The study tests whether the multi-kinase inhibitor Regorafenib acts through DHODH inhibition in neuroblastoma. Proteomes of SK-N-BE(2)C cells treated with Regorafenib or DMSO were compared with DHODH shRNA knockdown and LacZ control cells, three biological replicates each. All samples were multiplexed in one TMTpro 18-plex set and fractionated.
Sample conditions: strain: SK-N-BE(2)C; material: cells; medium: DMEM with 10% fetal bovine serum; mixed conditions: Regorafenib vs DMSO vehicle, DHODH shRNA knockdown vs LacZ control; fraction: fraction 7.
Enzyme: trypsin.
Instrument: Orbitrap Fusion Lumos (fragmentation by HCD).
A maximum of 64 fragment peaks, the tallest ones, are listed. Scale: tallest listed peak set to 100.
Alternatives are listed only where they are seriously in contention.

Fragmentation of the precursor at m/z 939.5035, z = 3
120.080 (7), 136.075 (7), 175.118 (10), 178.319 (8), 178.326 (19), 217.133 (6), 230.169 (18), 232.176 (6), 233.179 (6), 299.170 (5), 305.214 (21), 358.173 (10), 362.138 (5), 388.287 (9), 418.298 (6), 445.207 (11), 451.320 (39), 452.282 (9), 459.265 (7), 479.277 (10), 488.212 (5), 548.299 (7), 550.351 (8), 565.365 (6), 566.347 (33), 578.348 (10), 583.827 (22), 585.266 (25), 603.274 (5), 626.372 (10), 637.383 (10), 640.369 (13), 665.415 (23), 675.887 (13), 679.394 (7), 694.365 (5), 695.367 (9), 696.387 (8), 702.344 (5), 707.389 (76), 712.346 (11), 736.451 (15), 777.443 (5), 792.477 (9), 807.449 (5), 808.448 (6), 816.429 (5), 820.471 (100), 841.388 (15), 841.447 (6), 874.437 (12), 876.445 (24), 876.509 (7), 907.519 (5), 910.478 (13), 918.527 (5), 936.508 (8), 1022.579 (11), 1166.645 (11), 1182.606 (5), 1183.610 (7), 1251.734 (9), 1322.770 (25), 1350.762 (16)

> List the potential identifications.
{"[TMTpro]-SSVELPPYSGTVLC[Carbamidomethyl]GTQAVDK[TMTpro]": "near certain, 99%"}

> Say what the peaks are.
{"b5": 820.471, "b4": 707.389, "y1": 451.320, "y2": 566.347, "y3": 665.415, "whole tag": 305.214, "y4": 736.451, "y7": 1022.579, "int(PPYS)": 445.207, "b3": 578.348, "b2": 479.277, "int(PPY)": 358.173, "a5": 792.477, "a3": 550.351, "Imm-Y": 136.075, "a4": 679.394, "y8 isotope": 1183.610, "int(QAV)": 299.170, "int(PPYSGT)": 603.274, "y8": 1182.606}

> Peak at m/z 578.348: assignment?
m/z 578.348 corresponds to b3, i.e. the first 3 residues (SSV), charge 1+.

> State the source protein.
Ubiquitin carboxyl-terminal hydrolase 10 (USP10, Q14694), residues 27 to 47.

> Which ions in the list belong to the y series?
y1, y2, y3, y4, y7 and y8.